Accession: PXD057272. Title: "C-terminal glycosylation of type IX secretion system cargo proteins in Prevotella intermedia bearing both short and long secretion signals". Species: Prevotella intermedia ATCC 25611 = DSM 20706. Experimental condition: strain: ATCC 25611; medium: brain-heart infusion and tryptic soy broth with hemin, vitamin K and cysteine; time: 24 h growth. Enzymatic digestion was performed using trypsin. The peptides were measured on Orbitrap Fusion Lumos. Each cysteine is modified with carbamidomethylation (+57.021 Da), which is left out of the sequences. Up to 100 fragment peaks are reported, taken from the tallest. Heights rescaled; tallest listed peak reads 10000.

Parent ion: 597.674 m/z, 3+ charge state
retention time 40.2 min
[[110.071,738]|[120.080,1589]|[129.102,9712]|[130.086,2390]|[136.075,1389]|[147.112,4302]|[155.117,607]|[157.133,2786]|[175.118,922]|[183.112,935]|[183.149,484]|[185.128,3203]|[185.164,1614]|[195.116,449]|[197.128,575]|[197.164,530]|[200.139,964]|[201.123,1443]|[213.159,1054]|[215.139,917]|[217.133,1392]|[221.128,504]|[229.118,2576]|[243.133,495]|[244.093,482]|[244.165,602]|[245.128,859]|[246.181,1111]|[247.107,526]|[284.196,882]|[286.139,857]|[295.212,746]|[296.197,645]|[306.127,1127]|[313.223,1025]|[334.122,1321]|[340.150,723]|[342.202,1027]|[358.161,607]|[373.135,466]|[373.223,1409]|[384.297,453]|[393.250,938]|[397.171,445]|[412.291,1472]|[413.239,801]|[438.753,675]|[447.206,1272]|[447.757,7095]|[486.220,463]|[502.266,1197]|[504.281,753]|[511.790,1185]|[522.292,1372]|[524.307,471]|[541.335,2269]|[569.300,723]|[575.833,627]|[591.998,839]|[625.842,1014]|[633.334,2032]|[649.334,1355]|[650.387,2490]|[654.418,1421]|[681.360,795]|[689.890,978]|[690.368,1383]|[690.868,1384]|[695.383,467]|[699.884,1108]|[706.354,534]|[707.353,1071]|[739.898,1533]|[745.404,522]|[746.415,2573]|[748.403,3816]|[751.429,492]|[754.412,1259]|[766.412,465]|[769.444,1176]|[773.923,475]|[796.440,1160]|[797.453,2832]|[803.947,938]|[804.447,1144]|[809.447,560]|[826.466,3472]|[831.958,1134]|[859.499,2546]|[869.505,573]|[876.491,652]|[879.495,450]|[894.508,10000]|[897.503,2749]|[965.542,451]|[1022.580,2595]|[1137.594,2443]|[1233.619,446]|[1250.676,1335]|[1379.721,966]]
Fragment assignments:
147.112: y1+
246.181: y2+
393.250: y3+
197.128: y3++
522.292: y4+
650.387: y5+
797.453: y6+
894.508: y7+
447.757: y7++
965.542: y8+
511.790: y9++
1137.594: y10+
569.300: y10++
1250.676: y11+
625.842: y11++
1379.721: y12+
690.368: y12++
739.898: y13++
796.440: y14++
831.958: y15++
200.139: b2+
313.223: b3+
412.291: b4+
541.335: b5+
654.418: b6+
769.444: b7+
826.466: b8+
897.503: b9+
699.884: b13++
129.102: y1-H2O+
130.086: y1-NH3+
504.281: y4-H2O+
876.491: y7-H2O+
438.753: y7-H2O++
681.360: y12-H2O++
183.112: b2-NH3+
295.212: b3-H2O+
296.197: b3-NH3+
524.307: b5-NH3+
751.429: b7-H2O+
809.447: b8-NH3+
879.495: b9-H2O+
384.297: a4+
869.505: a9+
591.998: prec-NH3+++
157.133: internal AL-CO
185.128: internal AL
185.164: internal LV-CO
201.123: internal VE-CO
213.159: internal LV
215.139: internal EL-CO
217.133: internal PF-CO
229.118: internal VE
243.133: internal EL
244.093: internal DGA
245.128: internal PF
284.196: internal ALV
286.139: internal LDG
340.150: internal ELD-H2O
342.202: internal LVE
358.161: internal ELD
373.223: internal PFK
413.239: internal ALVE
502.266: internal PFKE
649.334: internal PFKEF
748.403: internal PFKEFV
120.080: imm(F)
690.868: y12++ iso1
Rank 1: KALVELDGAPFKEFVK, 99%
Modifications: none
Elemental formula: C85H135N19O23
Intensity explained: 79%
Bond coverage: 15 of 15
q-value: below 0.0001
Neutral mass: 1790.000 Da
Order taken from the database: none
Looks chimeric with: M[Oxidation]WLINSSIGR (2+, m/z 596.81): y1+ 175.118, b2+ 334.122, b3+ 447.206, y6+ 633.334, y7+ 746.415, y8+ 859.499